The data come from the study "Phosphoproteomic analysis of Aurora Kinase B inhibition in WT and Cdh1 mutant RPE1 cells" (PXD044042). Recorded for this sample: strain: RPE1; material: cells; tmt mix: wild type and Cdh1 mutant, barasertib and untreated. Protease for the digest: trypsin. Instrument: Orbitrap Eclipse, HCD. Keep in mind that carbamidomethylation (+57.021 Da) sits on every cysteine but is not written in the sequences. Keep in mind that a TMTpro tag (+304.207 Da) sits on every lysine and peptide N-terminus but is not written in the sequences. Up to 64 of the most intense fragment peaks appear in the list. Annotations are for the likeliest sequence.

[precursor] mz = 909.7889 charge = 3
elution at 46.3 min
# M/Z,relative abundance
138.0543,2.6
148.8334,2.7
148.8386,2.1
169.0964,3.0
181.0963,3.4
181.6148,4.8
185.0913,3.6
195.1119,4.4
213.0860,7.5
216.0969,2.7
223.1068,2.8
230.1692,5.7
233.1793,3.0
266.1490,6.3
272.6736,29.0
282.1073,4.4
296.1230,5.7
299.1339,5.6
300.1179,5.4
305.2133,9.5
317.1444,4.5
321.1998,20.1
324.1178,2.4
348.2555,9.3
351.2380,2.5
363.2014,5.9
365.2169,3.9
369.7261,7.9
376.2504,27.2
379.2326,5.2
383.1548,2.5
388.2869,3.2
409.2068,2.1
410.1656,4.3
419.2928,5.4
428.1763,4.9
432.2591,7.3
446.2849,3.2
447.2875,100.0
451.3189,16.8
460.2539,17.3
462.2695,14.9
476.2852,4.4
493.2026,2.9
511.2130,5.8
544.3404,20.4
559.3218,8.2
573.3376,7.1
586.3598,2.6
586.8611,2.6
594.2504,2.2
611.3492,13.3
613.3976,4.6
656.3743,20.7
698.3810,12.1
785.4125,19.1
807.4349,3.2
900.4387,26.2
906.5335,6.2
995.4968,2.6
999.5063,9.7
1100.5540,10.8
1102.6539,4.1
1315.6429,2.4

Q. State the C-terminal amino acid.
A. Lysine [K].

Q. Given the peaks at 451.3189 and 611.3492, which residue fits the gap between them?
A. The separation is 160.0303, consistent with cysteine (C) with carbamidomethylation at residue mass 160.0306.

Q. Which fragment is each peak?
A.
169.0964,internal AP
185.0913,internal PD-28
195.1119,internal PP
213.0860,internal PD
216.0969,internal SQ
266.1490,internal APP
282.1073,internal PDS-18
299.1339,internal SQT-18
300.1179,internal PDS
305.2133,intact tag
317.1444,internal SQT
348.2555,a1
363.2014,internal APPP
376.2504,b1
379.2326,internal PPAL
419.2928,a2
428.1763,internal PDSQ
447.2875,b2
451.3189,y1
460.2539,internal PPPPA
476.2852,internal PPPAL
544.3404,b3
573.3376,internal PPPPAL
611.3492,y2
698.3810,y3
785.4125,y4
900.4387,y5
906.5335,b7
999.5063,y6
1100.5540,y7
1102.6539,b9-98
1315.6429,y9

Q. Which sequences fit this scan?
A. AAPPPPALT[+79.9663]PDSQTVDSSCK
Confidence: high, 98%

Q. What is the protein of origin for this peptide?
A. Splicing factor, arginine/serine-rich 19 (SCAF1, Q9H7N4), residues 981 to 1000.

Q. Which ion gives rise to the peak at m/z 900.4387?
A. m/z: 900.4387 | Ion: y5 | Description: the last 5 residues (DSSCK), charge 1+

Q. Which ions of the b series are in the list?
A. b1, b2, b3 and b7.